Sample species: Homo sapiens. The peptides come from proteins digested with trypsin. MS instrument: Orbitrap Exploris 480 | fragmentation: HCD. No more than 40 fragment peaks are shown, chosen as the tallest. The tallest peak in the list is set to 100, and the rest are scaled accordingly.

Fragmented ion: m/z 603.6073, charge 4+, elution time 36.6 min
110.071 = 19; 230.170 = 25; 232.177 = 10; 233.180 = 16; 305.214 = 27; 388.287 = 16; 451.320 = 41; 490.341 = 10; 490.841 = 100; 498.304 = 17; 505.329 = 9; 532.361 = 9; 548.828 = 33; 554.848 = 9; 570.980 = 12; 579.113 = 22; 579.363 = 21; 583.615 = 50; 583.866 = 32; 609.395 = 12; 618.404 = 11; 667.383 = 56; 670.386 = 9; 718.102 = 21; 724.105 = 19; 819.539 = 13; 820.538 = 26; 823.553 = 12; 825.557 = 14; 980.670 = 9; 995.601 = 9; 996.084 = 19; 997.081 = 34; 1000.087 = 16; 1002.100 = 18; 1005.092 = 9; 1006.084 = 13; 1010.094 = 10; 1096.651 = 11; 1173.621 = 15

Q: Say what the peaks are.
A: 451.320 [y_1] | 980.670 [y_3] | 490.841 [y_3++] | 995.601 [b_3] | 498.304 [b_3++] | 1096.651 [b_4] | 548.828 [b_4++] | 532.361 [y_4-H3PO4++] | 609.395 [y_6-H3PO4++] | 667.383 [b_7-H3PO4++] | 579.113 [precursor-H3PO4++++] | 305.214 [cleaved tag] | 579.363 [precursor-H3PO4++++ 13C]

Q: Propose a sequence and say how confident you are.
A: (+304.21)-K(+304.21)EETPGT(+79.97)PK(+304.21)K(+304.21) [confident]